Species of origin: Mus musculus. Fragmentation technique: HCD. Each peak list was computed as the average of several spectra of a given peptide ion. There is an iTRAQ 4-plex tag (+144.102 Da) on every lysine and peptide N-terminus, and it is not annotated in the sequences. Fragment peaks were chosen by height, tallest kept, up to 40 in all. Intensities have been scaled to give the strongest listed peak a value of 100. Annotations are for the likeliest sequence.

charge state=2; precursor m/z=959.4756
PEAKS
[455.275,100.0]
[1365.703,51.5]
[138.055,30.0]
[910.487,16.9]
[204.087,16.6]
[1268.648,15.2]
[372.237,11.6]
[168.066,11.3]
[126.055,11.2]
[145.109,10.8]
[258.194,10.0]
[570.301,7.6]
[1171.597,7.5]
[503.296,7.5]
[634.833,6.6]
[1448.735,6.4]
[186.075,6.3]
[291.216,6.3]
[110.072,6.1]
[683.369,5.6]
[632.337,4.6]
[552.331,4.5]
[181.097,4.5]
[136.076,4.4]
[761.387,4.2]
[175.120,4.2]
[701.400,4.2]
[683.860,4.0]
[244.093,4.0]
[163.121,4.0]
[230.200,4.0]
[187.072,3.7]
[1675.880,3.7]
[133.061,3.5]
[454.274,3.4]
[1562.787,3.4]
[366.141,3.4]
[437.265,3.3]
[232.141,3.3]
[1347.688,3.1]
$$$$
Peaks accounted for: 455.275 b(3)-H3PO4; 1365.703 y(13); 910.487 precursor-H3PO4++; 1268.648 y(12); 372.237 b(2); 145.109 tag ion; 258.194 b(1); 1171.597 y(11); 503.296 y(5); 634.833 y(12)++; 1448.735 y(14)-H3PO4; 632.337 y(6); 552.331 b(4)-H3PO4; 761.387 y(7); 175.120 y(1); 230.200 a(1); 187.072 internal EG; 1562.787 y(15)-H3PO4; 1347.688 y(13)-H2O
Rank 1: LNT(ph)PPPLAEEEGLASR, probability 99%
Calculated mass: 1916.9367 Da
Explained intensity: 65%
Cleavages seen: 9 of 15
Protein: Ankyrin-1 (Ank1, Q02357)
Location: 955-970